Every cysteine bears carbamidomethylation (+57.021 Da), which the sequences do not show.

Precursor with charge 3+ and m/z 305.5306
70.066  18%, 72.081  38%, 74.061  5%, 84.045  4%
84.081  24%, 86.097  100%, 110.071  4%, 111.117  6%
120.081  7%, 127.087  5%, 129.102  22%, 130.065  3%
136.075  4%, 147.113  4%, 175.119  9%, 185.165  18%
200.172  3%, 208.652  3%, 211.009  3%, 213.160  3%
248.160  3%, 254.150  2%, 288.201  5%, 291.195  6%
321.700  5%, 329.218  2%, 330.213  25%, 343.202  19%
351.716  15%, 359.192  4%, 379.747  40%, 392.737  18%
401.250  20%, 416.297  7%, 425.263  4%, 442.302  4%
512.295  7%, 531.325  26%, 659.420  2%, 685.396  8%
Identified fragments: y1 (175.119) | y2 (288.201) | y3 (416.297) | y3(2+) (208.652) | y4 (531.325) | y5 (659.420) | y5(2+) (330.213) | y6(2+) (379.747) | y5-NH3(2+) (321.700) | a1 (129.102) | imm. V (72.081) | imm. K-NH3 (84.081) | imm. L/I (86.097)
Candidate sequences:
1. (+43.01)-LVKDKIR (confidence 50%)
2. LVK(+43.01)DKIR (confidence 35%)
Neutral mass: 913.570 Da

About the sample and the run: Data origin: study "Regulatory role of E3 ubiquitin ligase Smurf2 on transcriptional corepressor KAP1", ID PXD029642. The analysed material came from Homo sapiens. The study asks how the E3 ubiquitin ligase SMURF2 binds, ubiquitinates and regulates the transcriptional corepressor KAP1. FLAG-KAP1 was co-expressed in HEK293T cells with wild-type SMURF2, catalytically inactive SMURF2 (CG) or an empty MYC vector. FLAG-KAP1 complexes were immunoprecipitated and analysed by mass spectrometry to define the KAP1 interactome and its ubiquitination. Sample conditions: strain: HEK293T; material: cells; genotype: FLAG-KAP1 overexpression. Digest: trypsin. Instrument = Q Exactive; fragmentation = HCD.